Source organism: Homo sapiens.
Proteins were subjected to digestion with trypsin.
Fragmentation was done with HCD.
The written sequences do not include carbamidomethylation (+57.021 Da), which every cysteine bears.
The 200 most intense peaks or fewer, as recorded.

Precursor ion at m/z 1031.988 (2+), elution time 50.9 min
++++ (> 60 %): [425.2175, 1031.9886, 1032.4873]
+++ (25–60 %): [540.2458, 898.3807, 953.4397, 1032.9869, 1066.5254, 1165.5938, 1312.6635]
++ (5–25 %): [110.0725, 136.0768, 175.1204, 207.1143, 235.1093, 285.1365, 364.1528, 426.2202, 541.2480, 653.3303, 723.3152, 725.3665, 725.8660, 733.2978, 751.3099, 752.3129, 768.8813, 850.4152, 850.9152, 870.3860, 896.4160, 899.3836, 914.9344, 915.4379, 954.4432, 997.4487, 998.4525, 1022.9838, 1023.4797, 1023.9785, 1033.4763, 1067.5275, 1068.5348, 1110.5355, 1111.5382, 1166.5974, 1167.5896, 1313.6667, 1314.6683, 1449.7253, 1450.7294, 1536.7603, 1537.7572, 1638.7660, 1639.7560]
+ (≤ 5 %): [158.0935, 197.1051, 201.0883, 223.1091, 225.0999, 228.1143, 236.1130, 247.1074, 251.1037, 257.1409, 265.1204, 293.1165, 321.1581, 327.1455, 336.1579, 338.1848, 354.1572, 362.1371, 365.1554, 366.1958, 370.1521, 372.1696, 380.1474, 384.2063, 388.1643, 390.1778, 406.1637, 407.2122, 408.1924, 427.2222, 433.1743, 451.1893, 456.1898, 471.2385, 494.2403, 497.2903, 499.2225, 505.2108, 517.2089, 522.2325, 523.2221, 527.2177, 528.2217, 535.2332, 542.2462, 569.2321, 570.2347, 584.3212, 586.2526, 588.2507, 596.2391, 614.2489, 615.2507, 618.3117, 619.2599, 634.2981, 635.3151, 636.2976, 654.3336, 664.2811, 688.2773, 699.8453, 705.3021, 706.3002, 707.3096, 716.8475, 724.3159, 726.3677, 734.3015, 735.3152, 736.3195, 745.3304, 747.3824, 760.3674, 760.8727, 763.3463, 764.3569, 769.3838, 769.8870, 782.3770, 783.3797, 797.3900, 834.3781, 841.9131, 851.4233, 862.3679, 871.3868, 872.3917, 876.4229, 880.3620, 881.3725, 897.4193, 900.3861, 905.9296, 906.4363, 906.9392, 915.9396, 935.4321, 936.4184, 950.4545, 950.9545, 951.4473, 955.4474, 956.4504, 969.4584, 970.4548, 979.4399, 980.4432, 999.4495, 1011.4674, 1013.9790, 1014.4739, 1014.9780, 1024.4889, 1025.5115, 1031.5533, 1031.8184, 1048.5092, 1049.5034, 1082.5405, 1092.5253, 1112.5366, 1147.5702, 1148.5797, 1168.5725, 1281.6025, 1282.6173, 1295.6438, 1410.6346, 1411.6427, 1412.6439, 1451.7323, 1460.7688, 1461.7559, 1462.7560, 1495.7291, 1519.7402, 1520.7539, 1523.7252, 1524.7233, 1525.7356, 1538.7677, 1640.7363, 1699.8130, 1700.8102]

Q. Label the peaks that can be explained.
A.
ion	m/z
imm(H)	110.0725
imm(Y)	136.0768
y1-NH3	158.0935
y1	175.1204
internal SH-CO	197.1051
internal AE	201.0883
a2	207.1143
internal YS-CO	223.1091
internal SH	225.0999
b2	235.1093
b2+i	236.1130
internal YS	251.1037
internal HF-CO	257.1409
internal EY-CO	265.1204
internal HF	285.1365
internal EY	293.1165
y2-NH3	321.1581
a3	336.1579
y2	338.1848
internal SHF-H2O	354.1572
internal EYS-H2O	362.1371
b3	364.1528
b3+i	365.1554
internal YSH-H2O	370.1521
internal SHF	372.1696
internal EYS	380.1474
internal HFV	384.2063
internal YSH	388.1643
y3-NH3	408.1924
y3	425.2175
y3+i	426.2202
y3+2i	427.2222
internal AEYS	451.1893
internal SHFV	471.2385
internal HFVL	497.2903
a4	499.2225
internal EYSH	517.2089
y4-H2O	522.2325
y4-NH3	523.2221
b4	527.2177
b4+i	528.2217
internal YSHF	535.2332
y4	540.2458
y4+i	541.2480
y4+2i	542.2462
a5	586.2526
b5-H2O	596.2391
b5	614.2489
b5+i	615.2507
y5-H2O	635.3151
y5-NH3	636.2976
y5	653.3303
y5+i	654.3336
y12-NH3^2	716.8475
a6	723.3152
a6+i	724.3159
y12^2	725.3665
y12^2+i	725.8660
y12^2+2i	726.3677
b6-H2O	733.2978
b6-H2O+i	734.3015
b6	751.3099
b6+i	752.3129
y13-NH3^2	760.3674
y13-NH3^2+i	760.8727
y13^2	768.8813
y13^2+i	769.3838
y13^2+2i	769.8870
y6	782.3770
y6+i	783.3797
y14^2	850.4152
y14^2+i	850.9152
y14^2+2i	851.4233
a7	870.3860
a7+i	871.3868
a7+2i	872.3917
b7-H2O	880.3620
b7-H2O+i	881.3725
y7	896.4160
y7+i	897.4193
b7	898.3807
b7+i	899.3836
b7+2i	900.3861
y15-H2O^2	905.9296
y15-H2O^2+i	906.4363
y15-H2O^2+2i	906.9392
y15^2	914.9344
y15^2+i	915.4379
y15^2+2i	915.9396
y8-H2O	935.4321
y8-NH3	936.4184
y16^2	950.4545
y16^2+i	950.9545
y8	953.4397
y8+i	954.4432
y8+2i	955.4474
y8+3i	956.4504
a8	969.4584
a8+i	970.4548
b8-H2O	979.4399
b8-H2O+i	980.4432
b8	997.4487
b8+i	998.4525
b8+2i	999.4495
precursor-H2O^2	1022.9838
precursor-NH3^2	1023.4797
precursor-NH3^2+i	1023.9785
precursor-NH3^2+2i	1024.4889
precursor^2	1031.9886
precursor^2+i	1032.4873
precursor^2+2i	1032.9869
y9-H2O	1048.5092
y9-NH3	1049.5034
y9	1066.5254
y9+i	1067.5275
y9+2i	1068.5348
a9	1082.5405
b9-H2O	1092.5253
b9	1110.5355
b9+i	1111.5382
b9+2i	1112.5366
y10	1165.5938
y10+i	1166.5974
b11	1281.6025
y11-NH3	1295.6438
y11	1312.6635
y11+i	1313.6667
y11+2i	1314.6683
b12	1410.6346
b12+i	1411.6427
b12+2i	1412.6439
y12	1449.7253
y12+i	1450.7294
y12+2i	1451.7323
a13	1495.7291
y13-NH3	1519.7402
y13-NH3+i	1520.7539
b13	1523.7252
b13+i	1524.7233
b13+2i	1525.7356
y13	1536.7603
y13+i	1537.7572
y13+2i	1538.7677
b14	1638.7660
b14+i	1639.7560
y14	1699.8130
y14+i	1700.8102

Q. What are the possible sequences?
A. YAEYSHFVLGNELN[Deamidated]SYR (prob. 99%)

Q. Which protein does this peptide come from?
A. Angiopoietin-related protein 7 (ANGPTL7, O43827), residues 232 to 248.

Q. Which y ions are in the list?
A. y1, y2, y3, y4, y5, y6, y7, y8, y9, y10, y11, y12, y13, y14, y15 and y16.

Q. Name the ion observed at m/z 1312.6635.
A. m/z 1312.6635: y11, the last 11 residues (FVLGNELNSYR), charge 1+.

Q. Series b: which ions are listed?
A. b2, b3, b4, b5, b6, b7, b8, b9, b11, b12, b13 and b14.